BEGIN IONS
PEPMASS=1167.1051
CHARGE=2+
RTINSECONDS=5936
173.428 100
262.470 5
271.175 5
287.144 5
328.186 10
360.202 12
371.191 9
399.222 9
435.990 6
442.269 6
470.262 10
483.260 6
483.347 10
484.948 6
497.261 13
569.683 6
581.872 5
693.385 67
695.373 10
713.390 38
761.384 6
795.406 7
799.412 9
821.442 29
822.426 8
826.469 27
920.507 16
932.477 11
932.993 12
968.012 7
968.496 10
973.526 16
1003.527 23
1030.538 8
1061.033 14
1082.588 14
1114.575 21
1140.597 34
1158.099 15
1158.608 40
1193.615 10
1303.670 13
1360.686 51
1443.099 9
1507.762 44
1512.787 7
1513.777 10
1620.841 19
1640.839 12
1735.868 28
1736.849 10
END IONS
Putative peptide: LVDAAKDIFGYGYVQPVHQGR [very high]
Elemental formula: C107H161N29O30
Mass error: -0.3 ppm
Explained intensity: 68%
Residues whose order the peaks leave open: L1-V2, G12-Y13, P16-V17, Q19-R21
Peak labels: 360.202 y3, 497.261 y4, 693.385 y6, 821.442 y7, 920.507 y8, 1140.597 y10, 1303.670 y11, 1360.686 y12, 1507.762 y13, 1620.841 y14, 1735.868 y15, 932.477 y16++, 968.012 y17++, 1003.527 y18++, 1061.033 y19++, 328.186 b3, 399.222 b4, 470.262 b5, 713.390 b7, 826.469 b8, 973.526 b9, 1030.538 b10, 1193.615 b11, 1512.787 b14, 1640.839 b15, 695.373 b7-H2O, 442.269 a5, 1158.099 prec-H2O++, 1158.608 prec-NH3++

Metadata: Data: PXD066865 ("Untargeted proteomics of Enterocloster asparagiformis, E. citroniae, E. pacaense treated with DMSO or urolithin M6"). Experimental condition: material: cell lysate; treatment: vehicle (DMSO); time: 4 h. The sample was digested using trypsin. These spectra were measured on Orbitrap Fusion.